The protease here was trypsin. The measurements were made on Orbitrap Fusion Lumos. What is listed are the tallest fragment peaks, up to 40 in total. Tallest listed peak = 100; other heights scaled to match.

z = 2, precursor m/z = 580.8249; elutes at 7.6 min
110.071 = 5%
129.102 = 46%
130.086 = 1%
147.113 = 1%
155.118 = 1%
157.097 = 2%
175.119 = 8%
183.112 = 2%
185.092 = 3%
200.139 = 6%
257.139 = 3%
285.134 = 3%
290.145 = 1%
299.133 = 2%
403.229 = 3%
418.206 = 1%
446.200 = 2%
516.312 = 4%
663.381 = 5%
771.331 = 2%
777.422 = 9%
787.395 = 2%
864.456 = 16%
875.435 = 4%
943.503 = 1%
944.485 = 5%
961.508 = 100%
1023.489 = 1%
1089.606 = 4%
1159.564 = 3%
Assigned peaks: 175.119 = y1 +R, 290.145 = y2 +D, 403.229 = y3 +L, 516.312 = y4 +L, 663.381 = y5 +F, 777.422 = y6 +N, 864.456 = y7 +S, 961.508 = y8 +P, 1089.606 = y9 +K, 200.139 = b2 +AK, 943.503 = y8-H2O, 944.485 = y8-NH3, 183.112 = b2-NH3, 157.097 = int. PS-CO, 185.092 = int. PS, 299.133 = int. PSN, 446.200 = int. PSNF
First choice: AKPSNFLLDR [99%]
Mods: none
Calculated monoisotopic mass: 1159.6350 Da
Bond coverage: 9 of 9
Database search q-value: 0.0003
Observed mass: 1159.635 Da
Order taken from the database: none